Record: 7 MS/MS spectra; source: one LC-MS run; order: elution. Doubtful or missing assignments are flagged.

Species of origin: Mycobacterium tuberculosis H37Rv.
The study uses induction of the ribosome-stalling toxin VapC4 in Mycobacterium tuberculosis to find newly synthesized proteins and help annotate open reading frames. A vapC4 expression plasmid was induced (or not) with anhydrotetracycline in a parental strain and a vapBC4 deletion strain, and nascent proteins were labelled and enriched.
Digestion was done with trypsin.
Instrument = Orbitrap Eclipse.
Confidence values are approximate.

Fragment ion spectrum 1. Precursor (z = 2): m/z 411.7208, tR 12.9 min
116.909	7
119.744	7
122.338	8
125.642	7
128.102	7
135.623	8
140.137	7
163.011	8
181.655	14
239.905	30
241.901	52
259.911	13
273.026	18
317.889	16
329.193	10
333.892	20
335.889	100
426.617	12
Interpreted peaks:
329.19 → y3
Likeliest peptide: AEHRPGR - 35%

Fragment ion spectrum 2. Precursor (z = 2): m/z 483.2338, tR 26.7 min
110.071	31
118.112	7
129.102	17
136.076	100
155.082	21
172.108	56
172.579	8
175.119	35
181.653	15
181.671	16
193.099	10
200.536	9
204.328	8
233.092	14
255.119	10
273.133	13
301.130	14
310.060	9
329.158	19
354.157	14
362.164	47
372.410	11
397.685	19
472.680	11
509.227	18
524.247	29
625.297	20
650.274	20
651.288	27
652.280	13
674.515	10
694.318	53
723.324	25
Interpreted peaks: -
Likeliest peptide: no peptide assigned

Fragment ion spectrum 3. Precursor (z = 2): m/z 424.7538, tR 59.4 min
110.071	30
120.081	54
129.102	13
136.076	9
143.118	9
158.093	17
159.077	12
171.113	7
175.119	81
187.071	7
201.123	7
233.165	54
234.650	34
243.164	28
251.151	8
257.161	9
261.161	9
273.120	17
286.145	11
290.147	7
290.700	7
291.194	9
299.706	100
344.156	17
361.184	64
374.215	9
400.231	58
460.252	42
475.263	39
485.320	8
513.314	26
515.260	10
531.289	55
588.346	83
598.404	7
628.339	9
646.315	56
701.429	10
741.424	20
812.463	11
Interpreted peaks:
588.35 → y5
175.12 → y1
120.08 → imm F
233.17 → a2
475.26 → y4
158.09 → y1-NH3
701.43 → y6
374.22 → y3
261.16 → b2
Likeliest peptide: FILTAQR - 90%
Elemental formula: C39H65N11O10
Calculated mass: 847.4916 Da
Matched intensity: 34%
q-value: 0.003
Looks chimeric with: RKDLLDAVADR [z=3] - y2 290.15, y3 361.18, b3 400.23, y4 460.25, b4 513.31, y5 531.29, y6 646.32, b6 741.42, b7 812.46

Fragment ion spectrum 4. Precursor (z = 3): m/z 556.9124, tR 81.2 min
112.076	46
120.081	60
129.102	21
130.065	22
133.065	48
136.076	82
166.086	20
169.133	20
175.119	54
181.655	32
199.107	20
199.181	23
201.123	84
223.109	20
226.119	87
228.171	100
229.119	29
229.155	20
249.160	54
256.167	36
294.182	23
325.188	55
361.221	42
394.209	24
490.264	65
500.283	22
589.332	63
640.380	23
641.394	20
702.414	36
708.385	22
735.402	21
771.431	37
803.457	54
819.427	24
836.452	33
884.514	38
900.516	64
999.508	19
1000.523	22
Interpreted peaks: -
Likeliest peptide: no reliable match

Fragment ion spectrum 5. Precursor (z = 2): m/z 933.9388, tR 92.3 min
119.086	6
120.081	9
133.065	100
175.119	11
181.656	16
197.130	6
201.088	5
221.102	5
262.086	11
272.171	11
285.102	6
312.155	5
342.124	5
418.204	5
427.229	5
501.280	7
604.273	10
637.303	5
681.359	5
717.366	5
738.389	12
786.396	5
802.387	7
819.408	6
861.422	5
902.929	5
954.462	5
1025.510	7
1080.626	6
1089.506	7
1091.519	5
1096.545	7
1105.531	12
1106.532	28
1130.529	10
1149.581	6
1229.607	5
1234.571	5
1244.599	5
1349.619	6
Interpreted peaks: -
Likeliest peptide: no confident match

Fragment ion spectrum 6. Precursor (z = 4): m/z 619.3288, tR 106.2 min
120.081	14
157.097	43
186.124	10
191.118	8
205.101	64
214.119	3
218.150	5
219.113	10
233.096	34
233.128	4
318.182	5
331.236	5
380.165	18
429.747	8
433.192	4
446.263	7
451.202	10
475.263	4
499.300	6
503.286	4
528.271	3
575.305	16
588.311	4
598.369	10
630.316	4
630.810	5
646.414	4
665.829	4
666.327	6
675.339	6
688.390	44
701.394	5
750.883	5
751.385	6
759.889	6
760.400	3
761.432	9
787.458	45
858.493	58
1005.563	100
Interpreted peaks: -
Likeliest peptide: unidentified

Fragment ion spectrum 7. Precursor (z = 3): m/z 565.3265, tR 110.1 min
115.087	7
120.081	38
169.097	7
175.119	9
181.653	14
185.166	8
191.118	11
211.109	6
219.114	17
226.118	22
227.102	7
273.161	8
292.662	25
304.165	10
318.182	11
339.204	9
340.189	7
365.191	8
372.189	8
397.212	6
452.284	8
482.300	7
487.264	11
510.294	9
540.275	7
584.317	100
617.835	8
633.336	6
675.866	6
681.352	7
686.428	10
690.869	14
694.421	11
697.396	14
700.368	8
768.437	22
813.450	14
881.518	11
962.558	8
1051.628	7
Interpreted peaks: -
Likeliest peptide: unidentified